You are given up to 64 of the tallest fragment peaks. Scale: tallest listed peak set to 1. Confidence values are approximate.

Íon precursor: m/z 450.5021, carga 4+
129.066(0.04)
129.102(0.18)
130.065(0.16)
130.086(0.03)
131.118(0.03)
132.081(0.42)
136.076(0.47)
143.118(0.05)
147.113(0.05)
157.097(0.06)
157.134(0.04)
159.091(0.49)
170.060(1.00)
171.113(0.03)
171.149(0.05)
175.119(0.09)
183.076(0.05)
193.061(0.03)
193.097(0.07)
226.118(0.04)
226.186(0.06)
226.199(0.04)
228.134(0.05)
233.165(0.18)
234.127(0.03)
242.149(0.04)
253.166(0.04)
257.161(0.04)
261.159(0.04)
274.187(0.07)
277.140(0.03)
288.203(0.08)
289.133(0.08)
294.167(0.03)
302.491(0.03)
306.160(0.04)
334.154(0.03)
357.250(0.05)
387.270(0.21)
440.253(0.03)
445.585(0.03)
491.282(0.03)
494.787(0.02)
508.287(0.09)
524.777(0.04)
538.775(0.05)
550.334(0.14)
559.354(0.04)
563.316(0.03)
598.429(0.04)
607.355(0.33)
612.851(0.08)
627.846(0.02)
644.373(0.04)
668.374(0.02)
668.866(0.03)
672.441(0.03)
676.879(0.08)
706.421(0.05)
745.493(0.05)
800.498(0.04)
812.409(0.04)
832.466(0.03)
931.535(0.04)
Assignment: WFLQHRPQVGYIRV
Confidence: 0.99
Alternatives: nothing close
Mods: none; Calculated mass: 1797.9791 Da; Share of listed intensity explained: 36%; Bond coverage: 9 of 13; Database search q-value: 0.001; Neutral mass: 1797.979 Da; Termini: one end was not made by the enzyme
Peak labels:
136.076	Imm-Y
159.091	Imm-W
257.161	y2-NH3+
274.187	y2+
306.160	a2+
334.154	b2+
387.270	y3+
538.775	b8-NH3++
550.334	y4+
607.355	y5+
612.851	y10++
676.879	y11++
706.421	y6+
931.535	y8+

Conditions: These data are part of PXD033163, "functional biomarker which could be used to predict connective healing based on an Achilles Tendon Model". Sample species: Homo sapiens. The sample: material: Achilles tendon biopsy; clinical group: acute Achilles tendon rupture; method: C18 nanoLC, Q Exactive HF, data-dependent HCD. Enzyme used for proteolysis: trypsin. These are HCD spectra.